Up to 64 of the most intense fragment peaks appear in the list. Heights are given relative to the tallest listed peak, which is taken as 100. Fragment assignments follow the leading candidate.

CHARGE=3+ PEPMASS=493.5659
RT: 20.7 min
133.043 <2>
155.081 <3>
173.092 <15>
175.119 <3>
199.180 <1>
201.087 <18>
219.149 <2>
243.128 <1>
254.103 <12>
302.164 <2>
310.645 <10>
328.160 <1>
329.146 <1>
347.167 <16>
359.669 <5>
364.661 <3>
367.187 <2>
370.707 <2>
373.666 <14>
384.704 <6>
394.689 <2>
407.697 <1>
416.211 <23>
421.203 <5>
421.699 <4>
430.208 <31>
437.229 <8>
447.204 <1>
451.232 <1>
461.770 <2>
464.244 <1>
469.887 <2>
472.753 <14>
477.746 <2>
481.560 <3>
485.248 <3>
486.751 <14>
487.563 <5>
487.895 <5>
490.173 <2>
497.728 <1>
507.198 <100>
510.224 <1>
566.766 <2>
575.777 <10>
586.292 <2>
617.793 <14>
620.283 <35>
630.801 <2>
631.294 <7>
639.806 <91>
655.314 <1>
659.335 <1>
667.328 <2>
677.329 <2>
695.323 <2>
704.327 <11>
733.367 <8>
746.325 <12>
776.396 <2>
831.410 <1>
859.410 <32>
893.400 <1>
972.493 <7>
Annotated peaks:
- 175.119: y1 +R
- 347.167: y3 +GD
- 507.198: y4 +C[Carbamidomethyl]
- 254.103: y4++
- 620.283: y5 +I
- 310.645: y5++
- 733.367: y6 +L
- 367.187: y6++
- 893.400: y7 +C[Carbamidomethyl]
- 447.204: y7++
- 497.728: y8++ +T
- 575.777: y9++ +R
- 639.806: y10++ +Q
- 704.327: y11++ +E
- 469.887: y11+++
- 201.087: b2 +AE
- 329.146: b3 +Q
- 485.248: b4 +R
- 243.128: b4++
- 586.292: b5 +T
- 746.325: b6 +C[Carbamidomethyl]
- 373.666: b6++
- 859.410: b7 +L
- 430.208: b7++
- 972.493: b8 +I
- 486.751: b8++
- 566.766: b9++ +C[Carbamidomethyl]
- 490.173: y4-NH3
- 630.801: y10-H2O++
- 631.294: y10-NH3++
- 695.323: y11-H2O++
- 364.661: b6-H2O++
- 421.203: b7-H2O++
- 421.699: b7-NH3++
- 477.746: b8-H2O++
- 173.092: a2
- 831.410: a7
- 487.563: prec-H2O+++
- 487.895: prec-NH3+++
- 133.043: imm(C(cam))
Best candidate: AEQRTC[Carbamidomethyl]LIC[Carbamidomethyl]GDR
Chance of being right: 0.99
Modified residues: carbamidomethylation on C6 and carbamidomethylation on C9
Chemical formula: C57H99N21O21S2
Precursor error: -0.5 ppm
Intensity explained: 83%
Cleavages seen: 10 of 11
Neutral mass: 1477.676 Da

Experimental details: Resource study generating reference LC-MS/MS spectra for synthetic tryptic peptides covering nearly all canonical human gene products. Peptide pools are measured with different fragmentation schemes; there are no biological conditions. Experimental condition: run type: standard. Peptide fragmentation: HCD. Source: synthetic peptides.